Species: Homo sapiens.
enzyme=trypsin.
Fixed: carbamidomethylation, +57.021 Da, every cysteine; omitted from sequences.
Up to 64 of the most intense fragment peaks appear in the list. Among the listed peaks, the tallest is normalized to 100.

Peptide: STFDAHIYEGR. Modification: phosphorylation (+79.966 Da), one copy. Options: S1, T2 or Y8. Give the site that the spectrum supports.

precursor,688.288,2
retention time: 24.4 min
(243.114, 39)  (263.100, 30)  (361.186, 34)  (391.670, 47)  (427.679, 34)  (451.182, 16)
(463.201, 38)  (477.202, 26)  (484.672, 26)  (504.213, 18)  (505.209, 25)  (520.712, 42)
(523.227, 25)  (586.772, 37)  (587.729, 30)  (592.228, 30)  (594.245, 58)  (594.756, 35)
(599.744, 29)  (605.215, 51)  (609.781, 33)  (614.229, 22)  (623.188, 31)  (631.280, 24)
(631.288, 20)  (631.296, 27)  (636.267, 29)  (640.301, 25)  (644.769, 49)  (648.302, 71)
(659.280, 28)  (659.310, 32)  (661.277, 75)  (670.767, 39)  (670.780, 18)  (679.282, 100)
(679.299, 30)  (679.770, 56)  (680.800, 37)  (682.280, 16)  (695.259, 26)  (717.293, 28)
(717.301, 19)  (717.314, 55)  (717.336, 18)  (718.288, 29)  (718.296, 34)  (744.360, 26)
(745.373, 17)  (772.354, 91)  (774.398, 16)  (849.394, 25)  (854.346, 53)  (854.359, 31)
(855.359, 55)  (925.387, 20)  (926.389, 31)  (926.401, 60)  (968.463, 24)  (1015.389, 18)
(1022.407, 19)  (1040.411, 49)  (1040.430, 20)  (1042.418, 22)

Placement on Y8 fits y9^2 at 594.245, b7 at 772.354 and y8 at 1040.411; placement on T2 does not. ion(s): y9^2 at 594.245, y10^2 at 644.769 and b7 at 772.354 | fits: Y8 | does not fit: S1. The site of modification is Y8; the peptide is STFDAHIY[Phospho]EGR.

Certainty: almost certain
Identified fragments: {"361.186": "y3 +EGR", "717.293": "y5 +IY[Phospho]", "854.359": "y6 +H", "427.679": "y6^2", "925.387": "y7 +A", "463.201": "y7^2", "1040.411": "y8 +D", "520.712": "y8^2", "594.245": "y9^2 +F", "644.769": "y10^2 +T", "451.182": "b4", "659.280": "b6 +AH", "772.354": "b7 +I", "1015.389": "b8 +Y[Phospho]", "1022.407": "y8-H2O", "636.267": "y10-NH3^2", "504.213": "b5-H2O", "592.228": "b10-H2O^2", "631.280": "a6", "744.360": "a7", "679.282": "parent-H2O^2", "679.770": "parent-NH3^2"}